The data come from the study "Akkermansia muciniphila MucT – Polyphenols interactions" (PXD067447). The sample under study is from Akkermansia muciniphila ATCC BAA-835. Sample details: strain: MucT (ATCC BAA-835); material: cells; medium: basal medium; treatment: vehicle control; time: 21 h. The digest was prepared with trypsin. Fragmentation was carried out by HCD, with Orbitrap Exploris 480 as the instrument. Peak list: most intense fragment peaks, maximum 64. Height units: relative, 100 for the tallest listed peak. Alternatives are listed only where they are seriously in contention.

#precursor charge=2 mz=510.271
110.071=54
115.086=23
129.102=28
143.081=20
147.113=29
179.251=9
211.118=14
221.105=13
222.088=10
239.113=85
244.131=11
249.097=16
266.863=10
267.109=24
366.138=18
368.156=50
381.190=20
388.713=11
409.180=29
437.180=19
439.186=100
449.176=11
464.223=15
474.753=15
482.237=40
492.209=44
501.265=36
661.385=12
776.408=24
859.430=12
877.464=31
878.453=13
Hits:
* AATDKEKEK (0.98)
Mods: none | Elemental formula: C42H74N12O17 | Calculated monoisotopic mass: 1018.5295 Da | Intensity explained: 28% | Bonds covered: 5 of 8 | From protein: Peptidoglycan glycosyltransferase (Amuc_0652, B2UPL2) | Position in protein: 111-119 | Precursor neutral mass: 1018.527 Da | Residues whose order the peaks leave open: K5-E8
Peak labels: 501.27 is prec-H2O 2+, 877.46 is y7, 147.11 is y1, 129.10 is y1-H2O, 776.41 is y6, 115.09 is a2, 143.08 is b2, 474.75 is y8 2+, 661.39 is y5, 244.13 is b3, 388.71 is y6 2+